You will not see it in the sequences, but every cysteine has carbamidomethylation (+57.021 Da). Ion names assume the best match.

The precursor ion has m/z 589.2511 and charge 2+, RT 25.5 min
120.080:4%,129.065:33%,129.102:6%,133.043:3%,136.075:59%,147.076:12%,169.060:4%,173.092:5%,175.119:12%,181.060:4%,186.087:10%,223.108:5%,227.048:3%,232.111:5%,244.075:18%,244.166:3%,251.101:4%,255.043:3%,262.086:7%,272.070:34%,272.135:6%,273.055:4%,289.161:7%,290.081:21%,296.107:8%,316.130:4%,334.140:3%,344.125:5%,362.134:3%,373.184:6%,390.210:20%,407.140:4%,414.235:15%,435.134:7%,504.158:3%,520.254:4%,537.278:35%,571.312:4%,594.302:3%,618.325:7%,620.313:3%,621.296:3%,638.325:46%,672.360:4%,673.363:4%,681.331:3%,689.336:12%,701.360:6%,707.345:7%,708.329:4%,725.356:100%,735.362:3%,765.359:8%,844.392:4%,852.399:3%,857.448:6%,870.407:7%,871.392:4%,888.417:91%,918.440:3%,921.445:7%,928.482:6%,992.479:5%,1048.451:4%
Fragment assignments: imm. F 120.080, imm. C(cam) 133.043, imm. Y 136.075, y(1) 175.119, int. YS-CO 223.108, int. YS 251.101, a(2) 262.086, b(2)-H2O 272.070, y(2)-NH3 272.135, y(2) 289.161, b(2) 290.081, y(3)-NH3 373.184, y(3) 390.210, b(3)-H2O 435.134, y(4)-NH3 520.254, y(4) 537.278, y(5)-H2O 620.313, y(5)-NH3 621.296, y(5) 638.325, y(6)-H2O 707.345, y(6)-NH3 708.329, y(6) 725.356, y(7)-H2O 870.407, y(7)-NH3 871.392, y(7) 888.417, y(8) 1048.451
Best match: ECYSTFTNR
Assignment confidence: 99%
Close rivals: none found
Mods: only the fixed ones
Monoisotopic mass: 1176.4870 Da
Share of listed intensity explained: 68%
Protein match: Cytochrome P450 3A13 (Cyp3a13, Q64464)
Observed mass: 1176.488 Da
Residues whose order the peaks leave open: none

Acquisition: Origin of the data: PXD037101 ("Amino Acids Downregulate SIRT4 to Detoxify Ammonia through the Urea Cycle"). The analysed material came from Mus musculus. Cleaved with trypsin. How were the spectra acquired? On Orbitrap Fusion Lumos, using HCD.